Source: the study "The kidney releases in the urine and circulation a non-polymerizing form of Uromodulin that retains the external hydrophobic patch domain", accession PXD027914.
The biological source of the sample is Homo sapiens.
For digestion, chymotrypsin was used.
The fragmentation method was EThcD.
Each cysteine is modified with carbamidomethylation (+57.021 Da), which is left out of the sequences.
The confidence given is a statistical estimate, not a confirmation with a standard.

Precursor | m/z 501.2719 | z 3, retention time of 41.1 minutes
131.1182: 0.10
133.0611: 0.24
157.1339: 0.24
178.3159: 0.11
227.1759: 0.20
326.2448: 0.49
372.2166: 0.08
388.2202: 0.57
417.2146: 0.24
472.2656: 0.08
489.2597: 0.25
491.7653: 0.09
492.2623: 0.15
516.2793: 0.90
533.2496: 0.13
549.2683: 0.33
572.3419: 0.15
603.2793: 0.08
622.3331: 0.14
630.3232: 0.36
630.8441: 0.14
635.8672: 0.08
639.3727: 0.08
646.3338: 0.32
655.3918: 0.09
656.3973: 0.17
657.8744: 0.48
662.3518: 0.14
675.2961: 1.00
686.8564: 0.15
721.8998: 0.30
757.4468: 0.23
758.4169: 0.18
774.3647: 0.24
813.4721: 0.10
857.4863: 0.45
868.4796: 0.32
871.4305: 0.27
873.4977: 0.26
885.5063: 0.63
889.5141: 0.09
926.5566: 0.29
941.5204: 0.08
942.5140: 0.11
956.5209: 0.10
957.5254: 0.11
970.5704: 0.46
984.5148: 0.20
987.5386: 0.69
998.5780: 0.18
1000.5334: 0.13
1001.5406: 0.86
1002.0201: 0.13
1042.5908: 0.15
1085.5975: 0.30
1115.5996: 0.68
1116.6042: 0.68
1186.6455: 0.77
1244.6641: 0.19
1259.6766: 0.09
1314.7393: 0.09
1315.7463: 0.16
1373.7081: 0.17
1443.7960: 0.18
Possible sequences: {"LEQQNKVLDTKW": 0.99}
Molecular formula: C67H108N18O21 | Calculated monoisotopic mass: 1500.7936 Da | Precursor error: +0.2 ppm | Backbone bonds with an ion: 11 of 11 | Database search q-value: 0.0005
Fragment assignments:
131.1182: 0.10 [c1]
133.0611: 0.24 [n/a]
157.1339: 0.24 [n/a]
178.3159: 0.11 [n/a]
227.1759: 0.20 [n/a]
326.2448: 0.49 [n/a]
372.2166: 0.08 [n/a]
388.2202: 0.57 [c3]
417.2146: 0.24 [y3-NH3]
472.2656: 0.08 [n/a]
489.2597: 0.25 [n/a]
491.7653: 0.09 [n/a]
492.2623: 0.15 [n/a]
516.2793: 0.90 [c4]
533.2496: 0.13 [z4]
549.2683: 0.33 [y4]
572.3419: 0.15 [n/a]
603.2793: 0.08 [n/a]
622.3331: 0.14 [z10++]
630.3232: 0.36 [c5]
630.8441: 0.14 [n/a]
635.8672: 0.08 [n/a]
639.3727: 0.08 [n/a]
646.3338: 0.32 [z5]
655.3918: 0.09 [n/a]
656.3973: 0.17 [n/a]
657.8744: 0.48 [c11++]
662.3518: 0.14 [y5]
675.2961: 1.00 [n/a]
686.8564: 0.15 [z11++]
721.8998: 0.30 [n/a]
757.4468: 0.23 [n/a]
758.4169: 0.18 [c6]
774.3647: 0.24 [n/a]
813.4721: 0.10 [n/a]
857.4863: 0.45 [c7]
868.4796: 0.32 [n/a]
871.4305: 0.27 [n/a]
873.4977: 0.26 [z7]
885.5063: 0.63 [n/a]
889.5141: 0.09 [y7]
926.5566: 0.29 [n/a]
941.5204: 0.08 [n/a]
942.5140: 0.11 [n/a]
956.5209: 0.10 [n/a]
957.5254: 0.11 [n/a]
970.5704: 0.46 [c8]
984.5148: 0.20 [n/a]
987.5386: 0.69 [z8]
998.5780: 0.18 [n/a]
1000.5334: 0.13 [n/a]
1001.5406: 0.86 [n/a]
1002.0201: 0.13 [n/a]
1042.5908: 0.15 [n/a]
1085.5975: 0.30 [c9]
1115.5996: 0.68 [z9]
1116.6042: 0.68 [z9+H]
1186.6455: 0.77 [c10]
1244.6641: 0.19 [z10+H]
1259.6766: 0.09 [y10]
1314.7393: 0.09 [c11]
1315.7463: 0.16 [n/a]
1373.7081: 0.17 [z11+H]
1443.7960: 0.18 [n/a]